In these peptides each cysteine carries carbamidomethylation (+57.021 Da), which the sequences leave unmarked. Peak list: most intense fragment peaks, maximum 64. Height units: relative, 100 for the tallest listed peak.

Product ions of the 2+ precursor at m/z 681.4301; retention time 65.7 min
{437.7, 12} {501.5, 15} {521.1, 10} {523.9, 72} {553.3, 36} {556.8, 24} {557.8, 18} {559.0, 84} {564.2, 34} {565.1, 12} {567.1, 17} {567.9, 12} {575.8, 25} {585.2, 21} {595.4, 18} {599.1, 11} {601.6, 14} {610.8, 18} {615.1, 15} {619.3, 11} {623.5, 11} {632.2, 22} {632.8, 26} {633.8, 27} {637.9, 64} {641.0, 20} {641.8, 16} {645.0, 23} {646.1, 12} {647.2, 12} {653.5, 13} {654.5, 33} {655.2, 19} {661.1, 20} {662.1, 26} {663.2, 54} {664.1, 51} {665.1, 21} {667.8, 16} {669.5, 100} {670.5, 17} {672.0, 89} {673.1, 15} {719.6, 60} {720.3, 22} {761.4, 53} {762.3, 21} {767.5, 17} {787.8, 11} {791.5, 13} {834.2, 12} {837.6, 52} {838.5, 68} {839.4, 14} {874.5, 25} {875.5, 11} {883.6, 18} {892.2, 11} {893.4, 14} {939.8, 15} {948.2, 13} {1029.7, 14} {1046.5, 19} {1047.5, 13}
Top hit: VPITIALTPPIAR (confidence 90%)
Modified residues: none; Molecular formula: C64H112N16O16; Explained intensity: 17%; Cleavages seen: 4 of 12; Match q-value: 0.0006; Neutral mass: 1360.846 Da
Peaks accounted for:
553.3	y(5)
654.5	y(6)
767.5	y(7)
838.5	y(8)
595.4	b(6)
791.5	b(8)-18
672.0	precursor-18^2+
839.4	y(8) M+1

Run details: Digestion of the proteins employed trypsin. Frag. method: CID. Fragment masses are of low resolution, good to about 0.5 m/z.